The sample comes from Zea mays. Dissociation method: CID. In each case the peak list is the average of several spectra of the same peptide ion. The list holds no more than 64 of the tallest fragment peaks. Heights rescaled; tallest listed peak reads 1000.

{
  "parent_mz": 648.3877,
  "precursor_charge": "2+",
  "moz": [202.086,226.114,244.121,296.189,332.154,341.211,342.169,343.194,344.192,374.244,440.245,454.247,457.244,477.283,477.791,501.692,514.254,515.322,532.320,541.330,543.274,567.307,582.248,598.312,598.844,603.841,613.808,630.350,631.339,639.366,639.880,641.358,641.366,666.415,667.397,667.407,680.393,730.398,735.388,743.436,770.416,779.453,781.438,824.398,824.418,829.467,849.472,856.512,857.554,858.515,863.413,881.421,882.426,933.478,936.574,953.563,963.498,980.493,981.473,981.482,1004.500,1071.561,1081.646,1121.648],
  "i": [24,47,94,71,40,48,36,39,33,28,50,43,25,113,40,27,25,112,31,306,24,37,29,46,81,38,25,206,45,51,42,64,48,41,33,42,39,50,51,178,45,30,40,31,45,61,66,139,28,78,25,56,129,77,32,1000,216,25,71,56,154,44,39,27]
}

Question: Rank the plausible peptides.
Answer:
1. VDKPLLDQIVR	secure

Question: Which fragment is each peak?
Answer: y_4 = 515.322, y_5 = 630.350, y_6 = 743.436, y_7 = 856.512, y_8 = 953.563, y_8^2 = 477.283, y_9 = 1081.646, y_9^2 = 541.330, y_10^2 = 598.844, b_3 = 343.194, b_4 = 440.245, b_6 = 666.415, b_7 = 781.438, b_10 = 1121.648, y_9-H2O^2 = 532.320, precursor-H2O^2 = 639.366, precursor-NH3^2 = 639.880, internal DK = 244.121, internal QIV = 341.211, internal PLLDQ = 567.307, internal PLLDQI = 680.393, y_8^2+i = 477.791